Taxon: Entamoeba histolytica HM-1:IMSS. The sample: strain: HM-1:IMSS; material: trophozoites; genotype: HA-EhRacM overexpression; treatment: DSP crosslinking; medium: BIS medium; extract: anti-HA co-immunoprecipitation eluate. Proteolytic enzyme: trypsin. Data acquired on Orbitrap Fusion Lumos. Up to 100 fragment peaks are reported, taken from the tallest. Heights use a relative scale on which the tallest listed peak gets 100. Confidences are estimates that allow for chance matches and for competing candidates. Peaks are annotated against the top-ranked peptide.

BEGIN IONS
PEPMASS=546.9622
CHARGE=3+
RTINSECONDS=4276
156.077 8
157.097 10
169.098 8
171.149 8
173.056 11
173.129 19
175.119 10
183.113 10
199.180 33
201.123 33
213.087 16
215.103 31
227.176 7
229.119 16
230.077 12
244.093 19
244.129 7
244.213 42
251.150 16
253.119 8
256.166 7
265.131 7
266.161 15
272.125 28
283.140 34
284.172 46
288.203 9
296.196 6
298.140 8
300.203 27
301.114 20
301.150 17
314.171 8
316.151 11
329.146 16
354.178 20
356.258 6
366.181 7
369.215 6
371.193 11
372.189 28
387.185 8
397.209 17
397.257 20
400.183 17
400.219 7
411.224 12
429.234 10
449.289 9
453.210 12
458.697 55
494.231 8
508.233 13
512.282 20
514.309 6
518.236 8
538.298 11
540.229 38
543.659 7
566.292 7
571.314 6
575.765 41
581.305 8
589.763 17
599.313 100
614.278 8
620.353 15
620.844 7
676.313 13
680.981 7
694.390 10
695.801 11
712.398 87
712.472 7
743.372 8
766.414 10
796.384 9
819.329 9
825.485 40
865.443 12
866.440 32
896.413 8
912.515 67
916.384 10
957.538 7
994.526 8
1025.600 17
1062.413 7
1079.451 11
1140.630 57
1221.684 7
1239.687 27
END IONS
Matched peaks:
230.077	int. GDG
244.093	b3
256.166	int. GVV
266.161	y2-H2O
272.125	int. DGV
284.172	y2
298.140	int. DLS-H2O
301.114	b4
314.171	int. VVD
316.151	int. DLS
329.146	int. GDGV
371.193	int. DGVV
372.189	a5
397.257	y3
400.183	b5
429.234	int. DLSL
453.210	int. SDLH
512.282	y4
581.305	y5-H2O
599.313	y5
614.278	b7
620.353	y11 2+
694.390	y6-H2O
712.398	y6
796.384	b9-H2O
825.485	y7
912.515	y8
1025.600	y9
1140.630	y10
1221.684	y11-H2O
1239.687	y11
Peptide: AGDGVVDLSLISDLHK
P(correct): 99%
Precursor mass error: +1.4 ppm
Bonds covered: 12 of 15
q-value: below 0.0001
Source protein: NAD synthetase, putative (EHI_134830, C4M032)
Protein's organism: Entamoeba histolytica
Measured neutral mass: 1637.865 Da
Residues the ladder does not order: A1-D3, H15-K16